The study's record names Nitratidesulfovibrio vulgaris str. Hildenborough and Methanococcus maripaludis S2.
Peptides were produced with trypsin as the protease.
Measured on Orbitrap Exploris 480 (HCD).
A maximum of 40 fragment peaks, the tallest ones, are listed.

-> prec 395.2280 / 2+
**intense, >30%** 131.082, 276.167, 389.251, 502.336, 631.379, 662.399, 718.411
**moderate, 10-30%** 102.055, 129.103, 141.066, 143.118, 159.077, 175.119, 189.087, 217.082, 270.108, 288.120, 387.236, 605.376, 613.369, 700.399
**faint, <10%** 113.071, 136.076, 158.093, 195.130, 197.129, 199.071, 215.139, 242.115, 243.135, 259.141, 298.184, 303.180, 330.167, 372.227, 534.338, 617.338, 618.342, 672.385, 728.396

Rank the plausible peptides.
ASELLTR, very strong, 99%

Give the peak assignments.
{"imm E": 102.055, "a2": 131.082, "b2-H2O": 141.066, "y1-NH3": 158.093, "b2": 159.077, "y1": 175.119, "internal-SE-CO": 189.087, "internal-LT-H2O": 197.129, "internal-SE-H2O": 199.071, "internal-LT": 215.139, "internal-SE": 217.082, "internal-EL": 243.135, "y2-NH3": 259.141, "b3-H2O": 270.108, "y2": 276.167, "b3": 288.120, "internal-SEL": 330.167, "y3-NH3": 372.227, "y3": 389.251, "y4": 502.336, "y5-H2O": 613.369, "y5": 631.379, "y6-H2O": 700.399, "y6": 718.411}

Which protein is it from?
2-hydroxyglutaryl-CoA dehydratase (Component A) related protein (MMP0608, Q6LZL6, Methanococcus maripaludis), residues 119 to 125.

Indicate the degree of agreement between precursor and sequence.
Calc. m/z 395.2269, error +2.8 ppm.

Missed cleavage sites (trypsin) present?
Zero missed sites.

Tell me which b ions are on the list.
b2 and b3.